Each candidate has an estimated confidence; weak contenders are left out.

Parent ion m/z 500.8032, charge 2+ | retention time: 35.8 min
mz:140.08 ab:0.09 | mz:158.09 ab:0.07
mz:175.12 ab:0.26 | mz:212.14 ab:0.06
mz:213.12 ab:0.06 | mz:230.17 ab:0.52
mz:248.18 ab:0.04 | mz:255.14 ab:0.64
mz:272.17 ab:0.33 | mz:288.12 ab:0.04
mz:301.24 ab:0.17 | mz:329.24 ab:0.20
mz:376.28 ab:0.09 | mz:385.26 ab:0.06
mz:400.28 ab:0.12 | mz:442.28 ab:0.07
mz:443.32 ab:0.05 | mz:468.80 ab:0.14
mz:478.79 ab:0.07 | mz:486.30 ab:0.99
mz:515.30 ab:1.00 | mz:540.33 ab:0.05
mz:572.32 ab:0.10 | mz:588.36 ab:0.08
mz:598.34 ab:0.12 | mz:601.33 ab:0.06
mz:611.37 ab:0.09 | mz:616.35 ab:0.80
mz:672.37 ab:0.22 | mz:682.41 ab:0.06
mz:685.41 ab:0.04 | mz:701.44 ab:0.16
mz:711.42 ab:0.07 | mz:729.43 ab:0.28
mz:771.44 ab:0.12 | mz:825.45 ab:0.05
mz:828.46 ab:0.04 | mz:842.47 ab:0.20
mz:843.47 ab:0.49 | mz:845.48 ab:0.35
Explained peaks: 175.12 -> y(1) +R, 272.17 -> y(2) +P, 385.26 -> y(3) +I, 486.30 -> y(4) +T, 601.33 -> y(5) +D, 672.37 -> y(6) +A, 329.24 -> b(1) +(+229.16)-V, 400.28 -> b(2) +A, 515.30 -> b(3) +D, 616.35 -> b(4) +T, 729.43 -> b(5) +I, 158.09 -> y(1)-NH3, 255.14 -> y(2)-NH3, 598.34 -> b(4)-H2O, 711.42 -> b(5)-H2O, 301.24 -> a(1), 588.36 -> a(4), 701.44 -> a(5), 288.12 -> int(ADT), 230.17 -> tag ion
First choice: (+229.16)-VADTIPR
Confidence: 0.85
Competing matches: (+229.16)-VADTLPR - 0.10
PTMs: a TMT 6/10/11-plex tag on the N-terminus | Chemical formula: C41[13C]4H78N11[15N]O13 | Error: +0.3 ppm | Matched intensity: 73% | Backbone bonds with an ion: 6 of 6 | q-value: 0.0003 | Order not shown by the fragments: none

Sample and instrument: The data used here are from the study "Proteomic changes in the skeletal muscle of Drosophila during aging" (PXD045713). Biological source: Drosophila melanogaster. Recorded for this sample: run type: fraction series; strain: w1118; material: thorax (skeletal muscle), male; mixed conditions: age 1 week and 8 weeks; fraction: 14. The proteins had been digested by trypsin. Tandem mass spectra were obtained on Orbitrap Fusion by means of HCD fragmentation.